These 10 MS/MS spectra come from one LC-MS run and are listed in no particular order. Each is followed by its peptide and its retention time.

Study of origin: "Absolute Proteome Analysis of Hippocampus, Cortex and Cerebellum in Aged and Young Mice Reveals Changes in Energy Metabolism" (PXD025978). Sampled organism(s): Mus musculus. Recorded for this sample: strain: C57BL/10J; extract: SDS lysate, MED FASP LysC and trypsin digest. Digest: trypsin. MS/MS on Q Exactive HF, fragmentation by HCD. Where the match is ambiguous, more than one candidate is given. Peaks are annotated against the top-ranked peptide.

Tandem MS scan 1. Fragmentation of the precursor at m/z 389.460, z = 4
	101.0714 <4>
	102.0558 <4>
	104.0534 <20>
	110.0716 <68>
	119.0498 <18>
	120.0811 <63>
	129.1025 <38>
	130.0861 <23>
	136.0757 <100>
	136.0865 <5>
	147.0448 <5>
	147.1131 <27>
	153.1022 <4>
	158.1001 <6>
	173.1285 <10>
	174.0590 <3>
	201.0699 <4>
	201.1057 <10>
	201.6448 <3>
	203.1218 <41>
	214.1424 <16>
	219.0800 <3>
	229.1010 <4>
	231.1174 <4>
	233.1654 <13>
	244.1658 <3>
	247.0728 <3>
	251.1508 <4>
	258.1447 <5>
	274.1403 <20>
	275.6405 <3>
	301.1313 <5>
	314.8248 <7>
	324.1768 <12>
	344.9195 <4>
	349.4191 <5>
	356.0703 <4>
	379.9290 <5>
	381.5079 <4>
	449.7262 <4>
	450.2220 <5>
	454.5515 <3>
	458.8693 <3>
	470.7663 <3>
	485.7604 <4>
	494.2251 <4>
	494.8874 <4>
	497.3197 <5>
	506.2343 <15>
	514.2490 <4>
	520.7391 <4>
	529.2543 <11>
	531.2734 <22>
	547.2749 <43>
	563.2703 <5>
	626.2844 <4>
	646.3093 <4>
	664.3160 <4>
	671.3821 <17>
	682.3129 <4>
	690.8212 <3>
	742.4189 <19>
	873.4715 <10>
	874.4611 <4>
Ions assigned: 147.11 (y1 +K); 244.17 (y2 +P); 497.32 (y4 +PR); 671.38 (y6 +SS); 742.42 (y7 +A); 485.76 (y9 2+ +PM); 324.18 (y9 3+); 129.10 (y1-H2O); 130.09 (y1-NH3); 101.07 (Imm-Q); 104.05 (Imm-M)
Interpretation: AQRQTPMASSPRPK
Assignment confidence: almost certain, 99%
Recorded at 16.7 min

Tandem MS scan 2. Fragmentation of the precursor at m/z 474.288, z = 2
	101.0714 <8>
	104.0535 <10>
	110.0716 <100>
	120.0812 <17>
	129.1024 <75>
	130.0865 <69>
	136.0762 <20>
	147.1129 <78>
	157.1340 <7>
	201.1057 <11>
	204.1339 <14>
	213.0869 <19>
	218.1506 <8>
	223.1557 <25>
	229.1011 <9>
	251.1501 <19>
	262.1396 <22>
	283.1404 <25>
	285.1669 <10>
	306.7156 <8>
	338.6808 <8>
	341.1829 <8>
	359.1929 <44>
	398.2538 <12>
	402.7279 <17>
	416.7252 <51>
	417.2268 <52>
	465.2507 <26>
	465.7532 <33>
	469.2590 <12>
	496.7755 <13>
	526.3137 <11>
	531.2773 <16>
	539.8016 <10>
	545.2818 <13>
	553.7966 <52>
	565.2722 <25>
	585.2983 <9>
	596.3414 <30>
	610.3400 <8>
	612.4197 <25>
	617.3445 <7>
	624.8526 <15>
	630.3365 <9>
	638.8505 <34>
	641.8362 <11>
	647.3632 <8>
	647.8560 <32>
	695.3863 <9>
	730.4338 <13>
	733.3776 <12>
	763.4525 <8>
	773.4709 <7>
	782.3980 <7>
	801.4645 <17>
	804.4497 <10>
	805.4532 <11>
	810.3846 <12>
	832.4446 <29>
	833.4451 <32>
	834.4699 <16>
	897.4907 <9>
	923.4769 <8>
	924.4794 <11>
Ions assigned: 147.11 (y1 +K); 218.15 (y2 +A); 763.45 (y6); 834.47 (y7 +A); 617.34 (b5); 730.43 (b6 +L); 801.46 (b7 +A); 129.10 (y1-H2O); 130.09 (y1-NH3); 157.13 (a2); 773.47 (a7); 120.08 (Imm-F)
Interpretation: LAERFLAK
Assignment confidence: highly likely, 95%
Recorded at 40.2 min

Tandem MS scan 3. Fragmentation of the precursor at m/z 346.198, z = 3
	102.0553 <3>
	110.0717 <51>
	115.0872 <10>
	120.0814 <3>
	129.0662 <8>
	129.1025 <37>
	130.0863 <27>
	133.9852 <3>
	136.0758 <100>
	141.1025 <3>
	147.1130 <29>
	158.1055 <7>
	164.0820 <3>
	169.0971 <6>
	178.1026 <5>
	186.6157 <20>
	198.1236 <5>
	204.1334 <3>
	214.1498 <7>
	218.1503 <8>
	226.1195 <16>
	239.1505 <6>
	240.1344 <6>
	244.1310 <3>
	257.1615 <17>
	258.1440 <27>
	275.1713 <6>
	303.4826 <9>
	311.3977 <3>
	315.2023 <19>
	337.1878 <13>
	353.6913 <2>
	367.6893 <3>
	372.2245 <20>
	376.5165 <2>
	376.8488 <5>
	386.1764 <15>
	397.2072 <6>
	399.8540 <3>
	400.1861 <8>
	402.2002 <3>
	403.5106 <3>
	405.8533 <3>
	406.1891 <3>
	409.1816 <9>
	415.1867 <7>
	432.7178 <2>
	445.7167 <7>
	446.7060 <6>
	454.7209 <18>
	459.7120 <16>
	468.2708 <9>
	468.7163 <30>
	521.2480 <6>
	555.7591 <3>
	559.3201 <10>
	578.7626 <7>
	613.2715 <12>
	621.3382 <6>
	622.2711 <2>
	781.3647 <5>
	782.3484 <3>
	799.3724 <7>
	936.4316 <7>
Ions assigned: 147.11 (y1 +K); 218.15 (y2 +A); 315.20 (y3 +P); 158.11 (y3 2+); 468.27 (y8 2+); 559.32 (b5); 129.10 (y1-H2O); 130.09 (y1-NH3); 136.08 (Imm-Y)
Interpretation: TTRVTYPAK
Assignment confidence: almost certain, 98%
Recorded at 20.6 min

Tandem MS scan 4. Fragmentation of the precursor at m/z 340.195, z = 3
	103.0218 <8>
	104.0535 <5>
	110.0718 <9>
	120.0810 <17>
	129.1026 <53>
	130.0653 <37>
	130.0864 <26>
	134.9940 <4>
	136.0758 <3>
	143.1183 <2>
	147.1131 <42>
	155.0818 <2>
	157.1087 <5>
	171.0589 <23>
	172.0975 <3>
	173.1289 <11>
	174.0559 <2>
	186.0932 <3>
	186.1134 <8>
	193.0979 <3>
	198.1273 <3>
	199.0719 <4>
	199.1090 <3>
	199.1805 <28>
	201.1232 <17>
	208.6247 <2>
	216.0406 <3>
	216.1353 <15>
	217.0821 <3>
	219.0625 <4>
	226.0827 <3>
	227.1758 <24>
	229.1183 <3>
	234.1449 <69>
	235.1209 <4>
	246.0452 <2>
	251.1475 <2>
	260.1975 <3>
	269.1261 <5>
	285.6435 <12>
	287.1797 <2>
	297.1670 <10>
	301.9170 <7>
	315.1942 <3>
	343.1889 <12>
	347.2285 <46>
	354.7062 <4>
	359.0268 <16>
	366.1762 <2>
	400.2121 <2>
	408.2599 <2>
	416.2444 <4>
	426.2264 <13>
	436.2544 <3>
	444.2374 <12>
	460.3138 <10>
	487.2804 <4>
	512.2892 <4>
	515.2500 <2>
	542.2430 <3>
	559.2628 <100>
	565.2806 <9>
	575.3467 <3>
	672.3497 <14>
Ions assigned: 147.11 (y1 +K); 234.14 (y2 +S); 347.23 (y3 +L); 460.31 (y4 +L); 575.35 (y5 +D); 343.19 (b2 +RW); 172.10 (b2 2+); 444.24 (b3 +T); 559.26 (b4 +D); 672.35 (b5 +L); 129.10 (y1-H2O); 130.09 (y1-NH3); 216.14 (y2-H2O); 426.23 (b3-H2O); 542.24 (b4-NH3); 315.19 (a2); 416.24 (a3); 173.13 (int(LS-CO)); 199.07 (int(TD-H2O)); 199.18 (int(LL-CO)); 201.12 (int(LS)); 217.08 (int(TD)); 227.18 (int(LL)); 229.12 (int(DL))
Interpretation: RWTDLLSK
Assignment confidence: almost certain, 99%
Recorded at 59.6 min

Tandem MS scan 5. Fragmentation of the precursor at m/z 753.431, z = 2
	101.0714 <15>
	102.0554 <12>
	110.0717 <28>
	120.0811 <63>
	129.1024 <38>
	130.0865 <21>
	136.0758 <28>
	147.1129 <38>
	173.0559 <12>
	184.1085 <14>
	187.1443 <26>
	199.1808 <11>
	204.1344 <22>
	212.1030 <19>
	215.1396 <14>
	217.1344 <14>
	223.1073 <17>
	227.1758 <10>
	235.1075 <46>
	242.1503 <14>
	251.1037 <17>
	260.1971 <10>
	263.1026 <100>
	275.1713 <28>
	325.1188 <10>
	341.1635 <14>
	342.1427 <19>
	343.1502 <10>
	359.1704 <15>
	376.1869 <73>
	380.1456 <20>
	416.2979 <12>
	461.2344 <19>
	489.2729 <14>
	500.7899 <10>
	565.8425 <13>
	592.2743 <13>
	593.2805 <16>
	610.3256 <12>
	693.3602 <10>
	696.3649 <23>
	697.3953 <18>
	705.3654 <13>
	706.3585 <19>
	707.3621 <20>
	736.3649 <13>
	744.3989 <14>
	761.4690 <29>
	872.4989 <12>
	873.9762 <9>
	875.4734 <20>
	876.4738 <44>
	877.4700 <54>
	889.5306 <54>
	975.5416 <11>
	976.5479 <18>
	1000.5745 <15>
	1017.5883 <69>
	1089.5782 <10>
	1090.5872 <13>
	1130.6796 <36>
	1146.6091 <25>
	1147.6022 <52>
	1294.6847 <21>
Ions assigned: 147.11 (y1 +K); 260.20 (y2 +I); 416.30 (y3 +R); 761.47 (y6 +TML); 889.53 (y7 +Q); 1017.59 (y8 +Q); 1130.68 (y9 +L); 565.84 (y9 2+); 263.10 (b2 +DF); 376.19 (b3 +L); 489.27 (b4 +L); 129.10 (y1-H2O); 130.09 (y1-NH3); 872.50 (y7-NH3); 500.79 (y8-NH3 2+); 235.11 (a2); 199.18 (int(LL-CO)); 227.18 (int(LL)); 242.15 (int(LQ)); 101.07 (Imm-Q); 120.08 (Imm-F)
Interpretation: DFLLQQTMLRIK
Assignment confidence: almost certain, 99%
Likely co-fragmented peptide: NPFGNVGLLMGEAGK, 2+, precursor 752.38. Ions: 204.13 (y2); 212.10 (b2); 275.17 (y3); 359.17 (b3); 461.23 (y5); 592.27 (y6); 705.37 (y7)
Recorded at 94.6 min

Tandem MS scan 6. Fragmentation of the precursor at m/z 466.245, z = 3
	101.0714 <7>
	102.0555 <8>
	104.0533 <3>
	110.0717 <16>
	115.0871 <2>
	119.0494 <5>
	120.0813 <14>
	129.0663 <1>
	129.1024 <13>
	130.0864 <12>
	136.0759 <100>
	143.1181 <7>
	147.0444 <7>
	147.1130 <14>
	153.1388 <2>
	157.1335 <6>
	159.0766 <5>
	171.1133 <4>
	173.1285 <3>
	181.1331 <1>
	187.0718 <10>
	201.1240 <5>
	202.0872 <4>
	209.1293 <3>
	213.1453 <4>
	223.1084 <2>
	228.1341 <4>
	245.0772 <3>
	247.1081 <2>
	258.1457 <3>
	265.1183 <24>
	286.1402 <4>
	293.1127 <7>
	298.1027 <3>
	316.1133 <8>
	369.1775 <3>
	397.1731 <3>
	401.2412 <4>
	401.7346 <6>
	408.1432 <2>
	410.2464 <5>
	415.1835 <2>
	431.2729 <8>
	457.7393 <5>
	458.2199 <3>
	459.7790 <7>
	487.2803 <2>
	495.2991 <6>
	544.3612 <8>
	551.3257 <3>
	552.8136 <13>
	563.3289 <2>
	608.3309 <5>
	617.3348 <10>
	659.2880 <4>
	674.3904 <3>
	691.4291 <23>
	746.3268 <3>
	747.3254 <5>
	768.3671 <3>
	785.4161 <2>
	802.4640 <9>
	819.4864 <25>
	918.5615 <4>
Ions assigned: 147.11 (y1 +K); 431.27 (y3 +RQ); 544.36 (y4 +I); 691.43 (y5 +F); 819.49 (y6 +Q); 410.25 (y6 2+); 918.56 (y7 +V); 459.78 (y7 2+); 495.30 (y8 2+ +A); 552.81 (y9 2+ +D); 617.33 (y10 2+ +E); 293.11 (b2 +YE); 408.14 (b3 +D); 129.10 (y1-H2O); 130.09 (y1-NH3); 258.15 (y2-NH3); 802.46 (y6-NH3); 401.73 (y6-NH3 2+); 608.33 (y10-H2O 2+); 265.12 (a2); 143.12 (int(AV-CO)); 159.08 (int(DA-CO)); 171.11 (int(AV)); 187.07 (int(DA)); 228.13 (int(VQ)); 245.08 (int(ED)); 286.14 (int(DAV)); 298.10 (int(EDA-H2O)); 316.11 (int(EDA)); 415.18 (int(EDAV)); 101.07 (Imm-Q); 102.06 (Imm-E); 120.08 (Imm-F); 136.08 (Imm-Y)
Interpretation: YEDAVQFIRQK
Assignment confidence: almost certain, 99%
Recorded at 55.0 min

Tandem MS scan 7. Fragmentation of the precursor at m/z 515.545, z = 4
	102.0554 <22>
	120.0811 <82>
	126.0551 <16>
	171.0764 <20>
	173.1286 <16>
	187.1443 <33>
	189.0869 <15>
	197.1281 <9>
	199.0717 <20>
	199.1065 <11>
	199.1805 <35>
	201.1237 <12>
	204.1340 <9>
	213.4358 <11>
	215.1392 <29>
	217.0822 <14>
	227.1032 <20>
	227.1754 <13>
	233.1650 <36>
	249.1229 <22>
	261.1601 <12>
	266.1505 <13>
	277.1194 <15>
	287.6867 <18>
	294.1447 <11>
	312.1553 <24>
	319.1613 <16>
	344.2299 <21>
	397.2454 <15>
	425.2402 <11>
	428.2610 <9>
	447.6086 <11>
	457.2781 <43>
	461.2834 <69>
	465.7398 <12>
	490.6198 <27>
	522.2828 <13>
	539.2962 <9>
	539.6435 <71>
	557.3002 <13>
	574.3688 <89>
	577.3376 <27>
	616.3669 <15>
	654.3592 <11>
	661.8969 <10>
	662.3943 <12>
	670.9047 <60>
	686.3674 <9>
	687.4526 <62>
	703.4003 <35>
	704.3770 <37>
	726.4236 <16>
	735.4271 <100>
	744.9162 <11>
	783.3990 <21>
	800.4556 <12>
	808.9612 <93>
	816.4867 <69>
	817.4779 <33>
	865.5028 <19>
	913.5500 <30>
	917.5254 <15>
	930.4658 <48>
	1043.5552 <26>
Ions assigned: 204.13 (y2 +GK); 461.28 (y4 +TR); 574.37 (y5 +L); 287.69 (y5 2+); 687.45 (y6 +L); 344.23 (y6 2+); 913.55 (y8 +PE); 457.28 (y8 2+); 670.90 (y12 2+); 447.61 (y12 3+); 735.43 (y13 2+ +E); 490.62 (y13 3+); 808.96 (y14 2+ +F); 539.64 (y14 3+); 865.50 (y15 2+ +L); 577.34 (y15 3+); 217.08 (b2 +ES); 661.90 (y12-H2O 2+); 662.39 (y12-NH3 2+); 726.42 (y13-H2O 2+); 199.07 (b2-H2O); 312.16 (b3-H2O); 425.24 (b4-H2O); 102.06 (a1); 189.09 (a2); 173.13 (int(SL-CO)); 199.11 (int(TP)); 199.18 (int(LL-CO)); 201.12 (int(SL)); 227.10 (int(PE)); 227.18 (int(LL)); 233.17 (int(LF-CO)); 249.12 (int(FE-CO)); 261.16 (int(LF)); 277.12 (int(FE)); 428.26 (int(GRIT)); 120.08 (Imm-F)
Interpretation: ESLLFEGRITPELLTRGK
Assignment confidence: almost certain, 99%
Likely co-fragmented peptide: LTLSALLDGK, 2+, precursor 515.81. Ions: 215.14 (b2); 319.16 (y3); 616.37 (y6); 703.40 (y7); 816.49 (y8); 917.53 (y9)
Recorded at 87.3 min

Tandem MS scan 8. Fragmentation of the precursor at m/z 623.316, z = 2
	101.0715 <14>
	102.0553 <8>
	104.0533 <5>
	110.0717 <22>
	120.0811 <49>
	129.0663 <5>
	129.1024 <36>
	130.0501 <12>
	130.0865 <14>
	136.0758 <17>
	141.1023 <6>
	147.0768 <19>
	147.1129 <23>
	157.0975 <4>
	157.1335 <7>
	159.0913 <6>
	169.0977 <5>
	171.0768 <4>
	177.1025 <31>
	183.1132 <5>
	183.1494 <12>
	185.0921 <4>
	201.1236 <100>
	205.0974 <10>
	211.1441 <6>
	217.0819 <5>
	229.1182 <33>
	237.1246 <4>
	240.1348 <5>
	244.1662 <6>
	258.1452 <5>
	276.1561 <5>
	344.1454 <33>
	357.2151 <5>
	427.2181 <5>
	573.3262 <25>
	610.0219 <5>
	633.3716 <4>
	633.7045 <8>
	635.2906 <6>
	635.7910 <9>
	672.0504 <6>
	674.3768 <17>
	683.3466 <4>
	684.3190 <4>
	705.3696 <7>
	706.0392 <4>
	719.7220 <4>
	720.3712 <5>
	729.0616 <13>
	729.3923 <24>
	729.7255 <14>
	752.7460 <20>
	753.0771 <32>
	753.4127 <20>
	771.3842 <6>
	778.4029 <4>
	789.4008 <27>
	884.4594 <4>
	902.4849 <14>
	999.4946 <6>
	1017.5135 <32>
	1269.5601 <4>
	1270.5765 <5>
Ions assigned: 147.11 (y1 +K); 276.16 (y2 +E); 573.33 (y5 +PSI); 674.38 (y6 +T); 789.40 (y7 +D); 902.48 (y8 +L); 1017.51 (y9 +D); 229.12 (b2 +DL); 344.15 (b3 +D); 129.10 (y1-H2O); 130.09 (y1-NH3); 258.15 (y2-H2O); 771.38 (y7-H2O); 999.49 (y9-H2O); 201.12 (a2); 427.22 (int(LDTP)); 102.06 (Imm-E)
Interpretation: DLDLDTPSIEK
Assignment confidence: almost certain, 99%
Recorded at 71.5 min

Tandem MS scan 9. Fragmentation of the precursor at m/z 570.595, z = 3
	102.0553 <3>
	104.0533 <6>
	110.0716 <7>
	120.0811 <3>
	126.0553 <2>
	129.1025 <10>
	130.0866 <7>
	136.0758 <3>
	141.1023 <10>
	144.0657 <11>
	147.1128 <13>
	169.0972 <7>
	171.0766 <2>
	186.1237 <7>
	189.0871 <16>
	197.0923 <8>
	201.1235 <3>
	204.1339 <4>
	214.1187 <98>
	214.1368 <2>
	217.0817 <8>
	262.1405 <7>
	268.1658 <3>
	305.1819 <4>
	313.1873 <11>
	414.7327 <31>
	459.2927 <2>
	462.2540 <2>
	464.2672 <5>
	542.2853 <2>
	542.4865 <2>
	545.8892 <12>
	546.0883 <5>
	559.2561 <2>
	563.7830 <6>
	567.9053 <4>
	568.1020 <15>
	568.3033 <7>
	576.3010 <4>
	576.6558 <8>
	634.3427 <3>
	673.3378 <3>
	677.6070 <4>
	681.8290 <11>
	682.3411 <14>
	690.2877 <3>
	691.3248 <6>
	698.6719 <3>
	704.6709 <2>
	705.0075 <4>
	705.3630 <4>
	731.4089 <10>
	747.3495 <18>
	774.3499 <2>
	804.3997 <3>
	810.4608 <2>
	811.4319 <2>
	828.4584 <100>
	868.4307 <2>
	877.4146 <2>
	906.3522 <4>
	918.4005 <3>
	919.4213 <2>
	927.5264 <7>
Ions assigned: 147.11 (y1 +K); 262.14 (y2 +D); 462.25 (y4 +SI); 576.30 (y5 +N); 691.32 (y6 +D); 804.40 (y7 +L); 919.42 (y8 +D); 681.83 (y12 2+); 747.35 (y13 2+ +M); 217.08 (b2 +DT); 906.35 (b8); 129.10 (y1-H2O); 130.09 (y1-NH3); 559.26 (y10-H2O 2+); 189.09 (a2); 102.06 (Imm-E); 104.05 (Imm-M)
Interpretation: DTMARSEDLDNSIDK
Assignment confidence: almost certain, 99%
Recorded at 42.9 min

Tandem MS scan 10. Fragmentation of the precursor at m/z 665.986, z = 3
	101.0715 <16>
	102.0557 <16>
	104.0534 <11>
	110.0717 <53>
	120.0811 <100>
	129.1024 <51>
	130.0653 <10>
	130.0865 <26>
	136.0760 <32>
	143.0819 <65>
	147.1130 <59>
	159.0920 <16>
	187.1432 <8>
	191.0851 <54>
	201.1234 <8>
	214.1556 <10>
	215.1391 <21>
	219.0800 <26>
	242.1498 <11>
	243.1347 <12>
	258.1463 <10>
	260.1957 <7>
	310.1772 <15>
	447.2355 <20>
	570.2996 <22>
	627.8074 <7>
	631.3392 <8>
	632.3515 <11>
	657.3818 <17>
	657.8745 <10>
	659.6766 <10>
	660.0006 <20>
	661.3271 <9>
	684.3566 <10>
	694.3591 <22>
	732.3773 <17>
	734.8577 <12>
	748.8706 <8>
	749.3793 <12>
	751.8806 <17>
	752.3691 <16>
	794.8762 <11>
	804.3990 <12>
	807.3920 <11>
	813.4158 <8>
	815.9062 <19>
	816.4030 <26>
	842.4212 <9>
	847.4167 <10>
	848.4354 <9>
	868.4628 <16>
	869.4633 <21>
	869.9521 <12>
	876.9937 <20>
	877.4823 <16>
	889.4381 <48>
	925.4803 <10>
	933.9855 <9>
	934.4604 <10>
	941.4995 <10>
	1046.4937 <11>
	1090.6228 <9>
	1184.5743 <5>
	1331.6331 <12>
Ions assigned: 147.11 (y1 +K); 310.18 (y2 +Y); 447.24 (y3 +H); 732.38 (y5 +WV); 847.42 (y6 +D); 694.36 (y11 2+); 751.88 (y12 2+ +D); 815.91 (y13 2+ +Q); 889.44 (y14 2+ +F); 219.08 (b2 +SM); 129.10 (y1-H2O); 130.09 (y1-NH3); 807.39 (y13-NH3 2+); 191.09 (a2); 101.07 (Imm-Q); 104.05 (Imm-M); 110.07 (Imm-H); 120.08 (Imm-F); 136.08 (Imm-Y); 159.09 (Imm-W); 816.40 (y13 2+ 13C)
Interpretation: SMFQDVRDAVDWVHYK
Assignment confidence: almost certain, 99%
Recorded at 89.3 min